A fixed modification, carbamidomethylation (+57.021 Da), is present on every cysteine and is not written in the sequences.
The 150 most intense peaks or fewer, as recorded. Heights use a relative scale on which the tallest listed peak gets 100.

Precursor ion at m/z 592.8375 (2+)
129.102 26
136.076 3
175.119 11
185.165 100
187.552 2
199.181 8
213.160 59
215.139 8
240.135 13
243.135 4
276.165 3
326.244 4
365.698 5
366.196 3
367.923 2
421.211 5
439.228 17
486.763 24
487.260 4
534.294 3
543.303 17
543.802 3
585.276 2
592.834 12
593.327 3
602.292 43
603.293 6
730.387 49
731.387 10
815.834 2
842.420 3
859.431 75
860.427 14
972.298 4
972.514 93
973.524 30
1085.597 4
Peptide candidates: {"VIIEKYYTR": 0.99}
Modified residues: none
Chemical formula: C56H89N13O15
Calculated monoisotopic mass: 1183.6601 Da
Precursor mass error: +0.3 ppm
Cleavages seen: 8 of 8
Measured neutral mass: 1183.660 Da
Annotation: 136.076 immonium Y | 175.119 y1 | 185.165 a2 | 213.160 b2 | 215.139 internal IE-CO | 243.135 internal IE | 276.165 y2 | 326.244 b3 | 365.698 y5++ | 366.196 y5++ 13C | 439.228 y3 | 486.763 y7++ | 487.260 y7++ 13C | 534.294 y8-H2O++ | 543.303 y8++ | 543.802 y8++ 13C | 592.834 prec++ | 602.292 y4 | 603.293 y4 13C | 730.387 y5 | 731.387 y5 13C | 859.431 y6 | 860.427 y6 13C | 972.514 y7 | 973.524 y7 13C | 1085.597 y8

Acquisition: Biological source: Homo sapiens. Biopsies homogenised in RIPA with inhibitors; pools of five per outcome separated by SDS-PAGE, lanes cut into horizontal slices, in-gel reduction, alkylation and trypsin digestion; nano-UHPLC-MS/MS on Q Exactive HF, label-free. Sample details: run type: fraction series; material: kidney cortex biopsy, pooled; fraction: gel slice 21. The proteins underwent trypsin digestion. The mass spectrometer used for acquisition was Q Exactive HF.